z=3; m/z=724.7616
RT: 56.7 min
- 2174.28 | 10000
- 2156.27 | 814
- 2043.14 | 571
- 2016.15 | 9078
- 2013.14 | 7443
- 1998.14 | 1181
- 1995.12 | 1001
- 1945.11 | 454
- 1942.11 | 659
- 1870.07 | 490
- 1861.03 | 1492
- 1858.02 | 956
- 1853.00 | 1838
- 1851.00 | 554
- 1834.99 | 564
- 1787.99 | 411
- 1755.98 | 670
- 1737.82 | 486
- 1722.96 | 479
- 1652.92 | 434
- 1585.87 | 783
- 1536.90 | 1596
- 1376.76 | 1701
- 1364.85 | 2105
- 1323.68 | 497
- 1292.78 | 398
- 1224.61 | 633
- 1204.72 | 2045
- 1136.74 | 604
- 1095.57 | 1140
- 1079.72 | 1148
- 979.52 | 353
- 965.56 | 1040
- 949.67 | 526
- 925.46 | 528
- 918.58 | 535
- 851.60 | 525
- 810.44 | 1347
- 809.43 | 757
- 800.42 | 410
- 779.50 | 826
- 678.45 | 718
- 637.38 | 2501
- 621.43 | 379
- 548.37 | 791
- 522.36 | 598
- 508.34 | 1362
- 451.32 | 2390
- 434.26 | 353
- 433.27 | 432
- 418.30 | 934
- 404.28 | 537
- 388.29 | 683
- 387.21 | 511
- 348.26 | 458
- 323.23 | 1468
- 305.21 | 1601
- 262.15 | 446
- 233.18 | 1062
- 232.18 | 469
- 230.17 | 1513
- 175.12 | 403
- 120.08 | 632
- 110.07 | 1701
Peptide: [TMTpro]-LK[TMTpro]VEGLDGDGEK[TMTpro]
Estimated probability: 0.90
Modifications: a TMTpro tag on the N-terminus, a TMTpro tag on K2 and a TMTpro tag on K12
Mass error: +0.5 ppm
Explained intensity: 11%
Protein match: Alpha-2-macroglobulin receptor-associated protein (Lrpap1, Q99068)
Position in protein: 99-110
Precursor neutral mass: 2171.263 Da
Order taken from the database: K2-V3, E4-D7, G8-D9, G10-E11
Labelled peaks:
305.21  whole tag
418.30  b1
451.32  y1
637.38  y3
809.43  y5
949.67  b3

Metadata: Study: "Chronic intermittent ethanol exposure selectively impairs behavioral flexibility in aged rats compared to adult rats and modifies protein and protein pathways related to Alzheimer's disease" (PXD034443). Source species: Rattus norvegicus. The sample: material: hippocampus; time: aged (70 weeks old at start); tmt mix: ethanol gavage and water gavage rats; fraction: 4. The proteins had been digested by trypsin. Spectra from Q Exactive HF.